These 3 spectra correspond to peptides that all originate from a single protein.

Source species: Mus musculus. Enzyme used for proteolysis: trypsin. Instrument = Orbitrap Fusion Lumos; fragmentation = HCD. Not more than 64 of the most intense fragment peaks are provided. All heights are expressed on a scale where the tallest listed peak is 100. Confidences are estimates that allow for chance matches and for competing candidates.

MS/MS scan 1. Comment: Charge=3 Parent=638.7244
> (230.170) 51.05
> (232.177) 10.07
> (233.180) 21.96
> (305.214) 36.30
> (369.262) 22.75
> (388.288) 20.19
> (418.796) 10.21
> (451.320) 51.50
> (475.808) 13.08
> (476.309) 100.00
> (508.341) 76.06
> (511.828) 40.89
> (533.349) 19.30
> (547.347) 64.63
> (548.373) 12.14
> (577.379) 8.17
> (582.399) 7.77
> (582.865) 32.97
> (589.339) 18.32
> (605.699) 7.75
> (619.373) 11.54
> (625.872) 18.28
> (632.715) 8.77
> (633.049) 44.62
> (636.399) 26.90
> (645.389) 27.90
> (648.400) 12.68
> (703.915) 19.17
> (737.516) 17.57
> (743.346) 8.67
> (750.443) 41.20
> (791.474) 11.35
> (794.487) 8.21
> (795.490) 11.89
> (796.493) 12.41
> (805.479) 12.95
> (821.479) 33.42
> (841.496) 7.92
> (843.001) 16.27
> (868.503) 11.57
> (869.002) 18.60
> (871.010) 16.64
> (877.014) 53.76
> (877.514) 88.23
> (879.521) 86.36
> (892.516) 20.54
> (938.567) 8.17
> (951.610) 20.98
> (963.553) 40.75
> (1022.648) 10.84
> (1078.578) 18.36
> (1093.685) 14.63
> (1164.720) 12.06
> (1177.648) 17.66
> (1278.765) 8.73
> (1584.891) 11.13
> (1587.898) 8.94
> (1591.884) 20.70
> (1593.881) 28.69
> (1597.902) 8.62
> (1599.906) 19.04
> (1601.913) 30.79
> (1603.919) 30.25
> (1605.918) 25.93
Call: (tmtpro)-K(tmtpro)VDAAANQGK(tmtpro) [firm]
Peaks accounted for: b3 2+ at 476.309, y2 at 508.341, b5 2+ at 547.347, y1 at 451.320, parent-NH3 3+ at 633.049, y4 at 750.443, b4 2+ at 511.828, y7 at 963.553, tag ion at 305.214, y5 at 821.479, b6 2+ at 582.865, y3 at 636.399, b1 2+ at 369.262, b3 at 951.610, y6 at 892.516, b8 2+ at 703.915, y8 at 1078.578, y9 at 1177.648, b1 at 737.516, b5 at 1093.685, b6 at 1164.720, y3-NH3 at 619.373, b4 at 1022.648, b2 2+ at 418.796, parent-H2O 3+ at 632.715, b7 at 1278.765

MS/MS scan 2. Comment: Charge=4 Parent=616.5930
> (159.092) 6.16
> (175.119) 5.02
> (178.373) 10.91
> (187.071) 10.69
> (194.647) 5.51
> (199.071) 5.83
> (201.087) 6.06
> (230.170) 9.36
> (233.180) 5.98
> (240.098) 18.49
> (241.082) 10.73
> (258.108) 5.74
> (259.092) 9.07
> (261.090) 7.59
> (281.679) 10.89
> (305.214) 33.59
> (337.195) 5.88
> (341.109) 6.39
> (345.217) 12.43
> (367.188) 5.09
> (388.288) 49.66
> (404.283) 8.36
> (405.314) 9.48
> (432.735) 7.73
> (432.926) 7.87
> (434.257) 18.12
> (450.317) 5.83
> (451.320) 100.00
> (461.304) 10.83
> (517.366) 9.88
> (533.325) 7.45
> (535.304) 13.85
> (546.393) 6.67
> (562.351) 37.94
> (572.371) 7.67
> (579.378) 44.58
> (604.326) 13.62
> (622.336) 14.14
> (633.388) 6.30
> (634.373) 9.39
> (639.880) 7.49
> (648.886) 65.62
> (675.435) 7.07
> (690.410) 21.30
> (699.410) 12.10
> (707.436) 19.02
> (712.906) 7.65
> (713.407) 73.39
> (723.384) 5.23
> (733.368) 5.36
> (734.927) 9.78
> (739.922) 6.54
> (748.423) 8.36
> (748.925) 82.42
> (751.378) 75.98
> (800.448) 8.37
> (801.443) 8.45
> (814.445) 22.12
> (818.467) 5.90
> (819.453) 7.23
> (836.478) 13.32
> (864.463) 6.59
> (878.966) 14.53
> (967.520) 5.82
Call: (tmtpro)-ETSELK(tmtpro)EAMEQQK(tmtpro) [firm]
Peaks accounted for: y1 at 451.320, b8 2+ at 748.925, b4 at 751.378, b7 2+ at 713.407, b6 2+ at 648.886, y2 at 579.378, y2-NH3 at 562.351, tag ion at 305.214, b9 2+ at 814.445, y3-NH3 at 690.410, y3 at 707.436, int. EQ-H2O at 240.098, b1 at 434.257, b10 2+ at 878.966, b3 at 622.336, b2 at 535.304, b3-H2O at 604.326, y4 at 836.478, y2-NH3 2+ at 281.679, y8 2+ at 800.448, int. ME at 261.090, b6-H2O 2+ at 639.880, y4-NH3 at 819.453, int. ELK(tmtpro) at 675.435, int. LK(tmtpro) at 546.393, b5 at 864.463, b8-H2O 2+ at 739.922, int. K(tmtpro)EA at 633.388, int. EA at 201.087, y4-H2O at 818.467, y5 at 967.520, int. EQ at 258.108, b4-H2O at 733.368, a4 at 723.384

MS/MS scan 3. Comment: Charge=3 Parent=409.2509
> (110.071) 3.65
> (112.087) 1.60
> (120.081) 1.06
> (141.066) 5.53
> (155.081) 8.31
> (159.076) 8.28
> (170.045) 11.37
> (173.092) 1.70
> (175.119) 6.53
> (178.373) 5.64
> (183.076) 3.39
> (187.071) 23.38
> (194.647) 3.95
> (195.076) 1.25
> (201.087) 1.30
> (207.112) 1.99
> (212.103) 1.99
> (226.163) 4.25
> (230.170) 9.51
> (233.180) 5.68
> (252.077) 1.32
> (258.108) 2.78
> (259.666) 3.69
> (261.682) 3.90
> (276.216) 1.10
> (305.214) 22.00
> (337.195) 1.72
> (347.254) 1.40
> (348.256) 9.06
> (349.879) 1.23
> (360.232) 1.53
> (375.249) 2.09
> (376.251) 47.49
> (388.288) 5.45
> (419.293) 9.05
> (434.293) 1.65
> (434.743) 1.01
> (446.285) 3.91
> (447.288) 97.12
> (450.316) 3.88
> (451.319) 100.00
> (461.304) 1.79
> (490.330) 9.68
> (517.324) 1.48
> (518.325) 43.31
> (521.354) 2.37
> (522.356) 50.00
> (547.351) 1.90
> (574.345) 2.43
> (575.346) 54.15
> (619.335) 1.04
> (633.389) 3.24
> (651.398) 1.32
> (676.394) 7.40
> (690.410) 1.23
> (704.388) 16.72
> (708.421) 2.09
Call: (tmtpro)-AAAGEAK(tmtpro) [firm]
Peaks accounted for: y1 at 451.319, b2 at 447.288, b4 at 575.346, y2 at 522.356, b1 at 376.251, b3 at 518.325, int. GE at 187.071, tag ion at 305.214, b5 at 704.388, a3 at 490.330, a1 at 348.256, a2 at 419.293, int. GE-CO at 159.076, a5 at 676.394, y1 2+ at 226.163, y2 2+ at 261.682, int. EA-H2O at 183.076, y3-H2O at 633.389, int. AGE at 258.108, y4 at 708.421, a4 at 547.351, int. EA-CO at 173.092, y1-NH3 at 434.293, y3 at 651.398, int. EA at 201.087, y4-H2O at 690.410

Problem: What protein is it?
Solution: Ribosome-binding protein 1 (Rrbp1, Q99PL5).